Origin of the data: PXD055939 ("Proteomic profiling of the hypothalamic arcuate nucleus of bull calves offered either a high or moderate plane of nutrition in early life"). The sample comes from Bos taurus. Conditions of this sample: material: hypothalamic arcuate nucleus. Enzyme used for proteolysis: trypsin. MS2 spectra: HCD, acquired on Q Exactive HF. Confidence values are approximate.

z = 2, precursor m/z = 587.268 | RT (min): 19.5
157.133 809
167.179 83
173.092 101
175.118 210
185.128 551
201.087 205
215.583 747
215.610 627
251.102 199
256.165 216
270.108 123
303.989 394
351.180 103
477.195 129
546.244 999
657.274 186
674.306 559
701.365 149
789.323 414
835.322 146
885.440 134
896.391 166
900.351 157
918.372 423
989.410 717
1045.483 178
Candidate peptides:
#1 ALAEDQPNC(cam)R - 99%
Modifications: carbamidomethylation on C9; Formula: C46H76N16O18S; Share of listed intensity explained: 62%; Cleavages seen: 6 of 9; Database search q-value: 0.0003; Organism: Bos taurus; Order not shown by the fragments: A1-L2, P7-C9
Peak assignments: 175.118 -> y1, 546.244 -> y4, 674.306 -> y5, 789.323 -> y6, 918.372 -> y7, 989.410 -> y8, 185.128 -> b2, 256.165 -> b3, 657.274 -> y5-NH3, 157.133 -> a2, 173.092 -> internal AE-CO, 201.087 -> internal AE